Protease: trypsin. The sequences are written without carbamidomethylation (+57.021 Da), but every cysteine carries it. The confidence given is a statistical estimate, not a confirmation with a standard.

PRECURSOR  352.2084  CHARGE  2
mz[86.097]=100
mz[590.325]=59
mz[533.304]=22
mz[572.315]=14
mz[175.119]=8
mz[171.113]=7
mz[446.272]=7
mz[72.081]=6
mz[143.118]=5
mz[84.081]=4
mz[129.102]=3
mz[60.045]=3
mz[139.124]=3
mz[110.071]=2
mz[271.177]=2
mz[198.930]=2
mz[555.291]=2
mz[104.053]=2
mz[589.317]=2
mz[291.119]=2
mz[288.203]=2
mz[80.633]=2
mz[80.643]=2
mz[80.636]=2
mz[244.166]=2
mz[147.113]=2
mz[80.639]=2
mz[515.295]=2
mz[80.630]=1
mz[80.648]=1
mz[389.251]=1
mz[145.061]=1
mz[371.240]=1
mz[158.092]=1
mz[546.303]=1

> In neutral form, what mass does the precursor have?
It is 702.402 Da, since (m/z − 1.00728) × 2 gives that value.

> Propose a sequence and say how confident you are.
LGSGTIR, 99%

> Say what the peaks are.
60.05 imm S, 86.10 imm L/I, 143.12 a2+, 145.06 internal GS, 158.09 y1-NH3+, 171.11 b2+, 175.12 y1+, 271.18 y2-NH3+, 288.20 y2+, 371.24 y3-H2O+, 389.25 y3+, 446.27 y4+, 515.30 y5-H2O+, 533.30 y5+, 572.32 y6-H2O+, 590.33 y6+

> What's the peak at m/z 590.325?
m/z 590.325 = y6+; the last 6 residues (GSGTIR), charge 1+.